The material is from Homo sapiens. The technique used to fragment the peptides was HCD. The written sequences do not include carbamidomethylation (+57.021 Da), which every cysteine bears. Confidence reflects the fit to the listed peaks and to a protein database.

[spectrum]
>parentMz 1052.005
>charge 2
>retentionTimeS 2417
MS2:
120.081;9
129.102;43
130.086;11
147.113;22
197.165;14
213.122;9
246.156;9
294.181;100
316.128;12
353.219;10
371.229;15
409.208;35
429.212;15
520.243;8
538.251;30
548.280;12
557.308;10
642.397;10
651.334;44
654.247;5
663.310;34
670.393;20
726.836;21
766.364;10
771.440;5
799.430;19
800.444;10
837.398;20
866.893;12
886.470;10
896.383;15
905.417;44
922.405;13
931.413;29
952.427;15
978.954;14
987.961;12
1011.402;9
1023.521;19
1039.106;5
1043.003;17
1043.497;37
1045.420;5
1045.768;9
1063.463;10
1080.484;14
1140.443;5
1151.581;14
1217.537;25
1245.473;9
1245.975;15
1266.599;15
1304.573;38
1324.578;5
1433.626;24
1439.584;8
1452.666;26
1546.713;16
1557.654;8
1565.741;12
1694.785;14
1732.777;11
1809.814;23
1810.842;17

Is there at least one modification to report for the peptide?
No modifications to list.

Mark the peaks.
147.113 (y1 +K), 294.181 (y2 +F), 409.208 (y3 +D), 538.251 (y4 +E), 651.334 (y5 +I), 766.364 (y6 +D), 837.398 (y7 +A), 952.427 (y8 +D), 1080.484 (y9 +Q), 1217.537 (y10 +H), 1304.573 (y11 +S), 1433.626 (y12 +E), 1546.713 (y13 +L), 1732.777 (y14 +W), 866.893 (y14^2), 931.413 (y15^2 +E), 987.961 (y16^2 +I), 371.229 (b3 +KIE), 557.308 (b4 +W), 670.393 (b5 +L), 799.430 (b6 +E), 886.470 (b7 +S), 1023.521 (b8 +H), 1151.581 (b9 +Q), 1266.599 (b10 +D), 1452.666 (b12 +AD), 726.836 (b12^2), 1565.741 (b13 +I), 1694.785 (b14 +E), 1809.814 (b15 +D), 905.417 (b15^2), 978.954 (b16^2 +F), 129.102 (y1-18), 130.086 (y1-17), 520.243 (y4-18), 1063.463 (y9-17), 922.405 (y15-18^2), 353.219 (b3-18), 642.397 (a5), 771.440 (a6), 1043.003 (p-18^2), 1043.497 (p-17^2), 316.128 (int. EW), 429.212 (int. IEW), 120.081 (imm(F))

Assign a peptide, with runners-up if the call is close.
KIEWLESHQDADIEDFK (prob. 99%)

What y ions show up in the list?
y1, y2, y3, y4, y5, y6, y7, y8, y9, y10, y11, y12, y13, y14, y15 and y16.

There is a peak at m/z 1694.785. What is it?
The identity of the m/z 1694.785 peak is b14: the first 14 residues (KIEWLESHQDADIE), charge 1+.